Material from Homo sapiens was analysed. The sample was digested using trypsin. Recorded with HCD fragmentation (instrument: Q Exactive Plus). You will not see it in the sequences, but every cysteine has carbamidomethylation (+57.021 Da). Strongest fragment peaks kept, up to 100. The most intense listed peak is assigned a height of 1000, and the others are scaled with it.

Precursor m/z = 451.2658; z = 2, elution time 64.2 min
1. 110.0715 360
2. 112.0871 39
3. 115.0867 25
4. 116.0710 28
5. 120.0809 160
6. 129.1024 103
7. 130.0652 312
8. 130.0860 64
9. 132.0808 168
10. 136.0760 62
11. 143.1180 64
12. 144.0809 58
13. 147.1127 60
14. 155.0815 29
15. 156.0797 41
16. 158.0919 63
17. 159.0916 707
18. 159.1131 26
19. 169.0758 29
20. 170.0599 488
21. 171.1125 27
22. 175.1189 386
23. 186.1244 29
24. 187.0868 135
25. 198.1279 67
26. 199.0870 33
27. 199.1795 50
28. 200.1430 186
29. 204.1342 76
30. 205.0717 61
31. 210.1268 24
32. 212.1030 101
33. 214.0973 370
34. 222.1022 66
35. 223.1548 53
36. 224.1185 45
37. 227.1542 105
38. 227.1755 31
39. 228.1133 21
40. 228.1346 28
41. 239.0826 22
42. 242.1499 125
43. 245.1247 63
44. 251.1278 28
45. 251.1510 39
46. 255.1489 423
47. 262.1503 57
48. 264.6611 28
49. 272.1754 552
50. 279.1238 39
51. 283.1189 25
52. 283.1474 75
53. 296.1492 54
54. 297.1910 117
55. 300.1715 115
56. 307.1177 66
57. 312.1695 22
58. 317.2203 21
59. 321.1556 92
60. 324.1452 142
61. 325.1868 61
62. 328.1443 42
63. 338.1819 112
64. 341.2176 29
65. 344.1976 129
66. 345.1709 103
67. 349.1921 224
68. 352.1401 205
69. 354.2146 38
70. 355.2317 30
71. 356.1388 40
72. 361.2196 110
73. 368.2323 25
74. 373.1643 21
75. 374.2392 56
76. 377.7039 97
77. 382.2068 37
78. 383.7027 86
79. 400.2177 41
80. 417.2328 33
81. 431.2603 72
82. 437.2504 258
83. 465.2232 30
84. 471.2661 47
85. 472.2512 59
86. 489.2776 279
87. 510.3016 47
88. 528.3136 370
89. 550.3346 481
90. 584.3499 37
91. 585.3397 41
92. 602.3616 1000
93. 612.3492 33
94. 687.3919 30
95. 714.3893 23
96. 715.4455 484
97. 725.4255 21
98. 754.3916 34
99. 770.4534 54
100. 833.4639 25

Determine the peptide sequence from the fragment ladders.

The neutral mass calculated from the precursor m/z 451.2658 and charge 2+ is 900.517 Da.

Reading from the C-terminal end, the y series starts at water plus a proton (19.018):
y1 175.1189: +156.1011 = R
y2 262.1503: +87.0314 = S
y3 361.2196: +99.0693 = V
y4 489.2776: +128.0580 = Q
y5 602.3616: +113.0840 = L/I
y6 715.4455: +113.0839 = L/I
The gap from the last y ion to the whole peptide (MH+) is 186.08, which corresponds to W

WLLQVSR matches; calculated mass 900.518 Da. Note that the steps do not separate L from I.

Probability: 99%
Marked peaks: 112.09 immonium R-NH3, 158.09 y1-NH3, 159.09 immonium W, 175.12 y1, 245.12 y2-NH3, 262.15 y2, 272.18 a2, 300.17 b2, 341.22 int(LQV), 355.23 int(LLQ), 361.22 y3, 471.27 y4-H2O, 472.25 y4-NH3, 489.28 y4, 584.35 y5-H2O, 585.34 y5-NH3, 602.36 y5, 715.45 y6
Likely also present: WWPGGLGK [z=2] - 147.11 y1, 204.13 y2, 317.22 y3, 373.16 b2, 374.24 y4, 431.26 y5, 528.31 y6, 714.39 y7